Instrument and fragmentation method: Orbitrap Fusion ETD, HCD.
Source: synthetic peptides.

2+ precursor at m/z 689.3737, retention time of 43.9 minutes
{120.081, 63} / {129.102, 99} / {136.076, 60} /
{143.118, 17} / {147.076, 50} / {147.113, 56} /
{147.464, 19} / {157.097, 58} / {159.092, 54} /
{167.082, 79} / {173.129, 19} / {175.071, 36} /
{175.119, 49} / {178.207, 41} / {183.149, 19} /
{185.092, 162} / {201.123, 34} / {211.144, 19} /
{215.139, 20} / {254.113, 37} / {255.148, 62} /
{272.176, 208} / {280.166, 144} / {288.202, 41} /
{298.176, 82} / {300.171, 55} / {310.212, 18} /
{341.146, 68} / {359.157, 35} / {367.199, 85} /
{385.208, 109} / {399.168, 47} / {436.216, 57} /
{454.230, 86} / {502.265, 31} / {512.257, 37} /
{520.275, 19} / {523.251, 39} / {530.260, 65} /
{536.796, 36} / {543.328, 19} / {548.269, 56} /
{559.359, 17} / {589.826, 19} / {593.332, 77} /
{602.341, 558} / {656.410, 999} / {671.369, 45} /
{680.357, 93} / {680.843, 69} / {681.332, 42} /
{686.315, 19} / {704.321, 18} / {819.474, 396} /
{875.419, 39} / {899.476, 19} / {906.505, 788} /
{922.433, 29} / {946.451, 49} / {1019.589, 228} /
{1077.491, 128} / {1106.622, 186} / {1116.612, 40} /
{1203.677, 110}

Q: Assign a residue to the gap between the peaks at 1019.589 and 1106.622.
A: The two peaks differ by 87.033; this matches serine (S), residue mass 87.032.

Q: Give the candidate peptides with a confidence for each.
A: {"SSPSLSYPSALRL": "firm, 99%"}

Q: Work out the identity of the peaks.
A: y2 at 288.202, y5 at 559.359, y6 at 656.410, y7 at 819.474, y8 at 906.505, y9 at 1019.589, y10 at 1106.622, y11 at 1203.677, y11 2+ at 602.341, b2 at 175.071, b4 at 359.157, y11-H2O 2+ at 593.332, b3-H2O at 254.113, b4-H2O at 341.146, b5-H2O at 454.230, b7-H2O at 704.321, a2 at 147.076, int. SP-CO at 157.097, int. SP-H2O at 167.082, int. SL-CO at 173.129, int. SP at 185.092, int. SL at 201.123, int. PSL-H2O at 280.166, int. PSL at 298.176, int. SPSL at 385.208, int. PSLSY at 548.269, imm(Y) at 136.076

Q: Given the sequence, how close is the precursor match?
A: Theoretical m/z = 689.3723, thus error = +2.1 ppm.

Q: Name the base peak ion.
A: The ion y6 gives the peak at m/z 656.410; it corresponds to the last 6 residues (PSALRL), charge 1+.